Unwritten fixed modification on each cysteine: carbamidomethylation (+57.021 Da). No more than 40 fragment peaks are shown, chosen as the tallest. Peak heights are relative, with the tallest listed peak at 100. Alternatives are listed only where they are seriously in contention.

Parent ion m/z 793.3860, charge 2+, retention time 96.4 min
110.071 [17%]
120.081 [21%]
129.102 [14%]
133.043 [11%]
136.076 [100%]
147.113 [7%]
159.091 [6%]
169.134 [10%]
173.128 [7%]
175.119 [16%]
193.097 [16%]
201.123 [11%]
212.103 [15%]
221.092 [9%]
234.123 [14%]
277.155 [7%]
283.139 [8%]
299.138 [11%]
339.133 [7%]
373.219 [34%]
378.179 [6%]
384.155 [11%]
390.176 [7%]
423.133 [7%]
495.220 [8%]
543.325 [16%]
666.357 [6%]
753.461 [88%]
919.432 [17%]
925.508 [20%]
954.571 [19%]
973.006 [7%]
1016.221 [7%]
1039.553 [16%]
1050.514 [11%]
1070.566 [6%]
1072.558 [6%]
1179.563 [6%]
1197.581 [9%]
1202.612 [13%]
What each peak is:
y1 175.119
y3 373.219
y5 543.325
y7 753.461
y9 925.508
y10 1039.553
y11 1202.612
b2 221.092
b3 384.155
a2 193.097
immonium Y 136.076
Peptide: GYYYNGDPLGLPTR
Confidence in the match: 99%
Elemental formula: C73H104N18O22; Calculated mass: 1584.7573 Da; Error: +0.1 ppm; Matched intensity: 54%; Bonds covered: 8 of 13; Protein: Ubiquitin-like modifier-activating enzyme ATG7 (ATG7, E6ZFB8); Residues: 53-66; Species: Dicentrarchus labrax; Observed mass: 1584.757 Da

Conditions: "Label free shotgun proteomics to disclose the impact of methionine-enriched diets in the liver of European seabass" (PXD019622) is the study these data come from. Sampled organism(s): Dicentrarchus labrax. The sample: material: liver; time: 85 days of feeding. The peptides come from proteins digested with trypsin. Spectra from Q Exactive.